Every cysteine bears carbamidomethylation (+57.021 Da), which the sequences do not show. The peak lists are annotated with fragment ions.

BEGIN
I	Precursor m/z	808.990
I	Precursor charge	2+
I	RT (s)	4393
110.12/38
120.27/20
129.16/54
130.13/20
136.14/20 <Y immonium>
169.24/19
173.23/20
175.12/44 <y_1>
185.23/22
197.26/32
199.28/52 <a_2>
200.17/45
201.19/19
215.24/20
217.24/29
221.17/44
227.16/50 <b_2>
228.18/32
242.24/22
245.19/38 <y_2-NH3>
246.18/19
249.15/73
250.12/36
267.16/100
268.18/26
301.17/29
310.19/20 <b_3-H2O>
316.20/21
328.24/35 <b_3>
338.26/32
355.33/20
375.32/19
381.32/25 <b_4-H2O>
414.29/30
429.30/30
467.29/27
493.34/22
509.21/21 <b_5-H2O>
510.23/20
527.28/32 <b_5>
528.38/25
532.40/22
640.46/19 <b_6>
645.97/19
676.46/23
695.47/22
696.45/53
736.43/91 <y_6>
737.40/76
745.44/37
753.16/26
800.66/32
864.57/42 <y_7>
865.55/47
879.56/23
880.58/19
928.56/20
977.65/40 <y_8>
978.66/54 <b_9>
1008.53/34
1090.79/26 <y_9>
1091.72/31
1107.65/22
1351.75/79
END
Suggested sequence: LLTAQLLKPYLTSR
Match confidence: near certain, 99%
Mods: none
Chemical formula: C75H129N19O20
Explained intensity: 28%
Bond coverage: 8 of 13
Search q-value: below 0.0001
Measured neutral mass: 1615.965 Da

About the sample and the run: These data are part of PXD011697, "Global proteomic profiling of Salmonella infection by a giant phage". Recorded for this sample: organism: Salmonella enterica serovar Typhimurium; material: cells; medium: M9CA medium with glucose. Digestion protease: trypsin. These spectra were measured on Orbitrap Fusion Lumos. The fragment scans are low resolution (about ±0.5 m/z).